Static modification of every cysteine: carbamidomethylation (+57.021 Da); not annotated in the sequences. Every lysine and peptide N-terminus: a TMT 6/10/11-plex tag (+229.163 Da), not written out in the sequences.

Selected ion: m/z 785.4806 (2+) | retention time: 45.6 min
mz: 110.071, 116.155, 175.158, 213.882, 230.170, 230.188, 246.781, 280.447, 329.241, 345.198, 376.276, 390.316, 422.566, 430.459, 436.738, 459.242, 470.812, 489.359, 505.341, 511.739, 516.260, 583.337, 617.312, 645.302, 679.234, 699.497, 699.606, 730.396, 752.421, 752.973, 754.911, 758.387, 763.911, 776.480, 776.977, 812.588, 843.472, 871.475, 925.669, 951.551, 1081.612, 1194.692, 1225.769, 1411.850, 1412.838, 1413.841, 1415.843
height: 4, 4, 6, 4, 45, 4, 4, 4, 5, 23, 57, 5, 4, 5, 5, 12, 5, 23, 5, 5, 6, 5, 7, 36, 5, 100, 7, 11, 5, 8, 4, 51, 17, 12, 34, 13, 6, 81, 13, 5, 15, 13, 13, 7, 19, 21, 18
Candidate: DNGELLPILK, probability 0.99
Elemental formula: C66[13C]8H126N14[15N]2O20 | Cleavages seen: 8 of 9 | Protein match: Glutaredoxin-3 (Glrx3, Q9CQM9) | Species: Mus musculus | Measured neutral mass: 1568.947 Da | Stretches of unproven order: P7-I8
Annotation:
cleaved tag 230.170
b1 345.198
y1 376.276
b2 459.242
y2 489.359
b3 516.260
a4 617.312
b4 645.302
y4 699.497
a5 730.396
b5 758.387
precursor-H2O 2+ 776.480
precursor-NH3 2+ 776.977
y5 812.588
a6 843.472
b6 871.475
y6 925.669
b8 1081.612
b9 1194.692
y9 1225.769

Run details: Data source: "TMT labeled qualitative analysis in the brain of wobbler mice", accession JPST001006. The sample is from Mus musculus. Conditions of this sample: material: brain; tmt mix: wobbler and wild type; fraction: 12. For digestion, trypsin was used. The spectra were recorded on Q Exactive.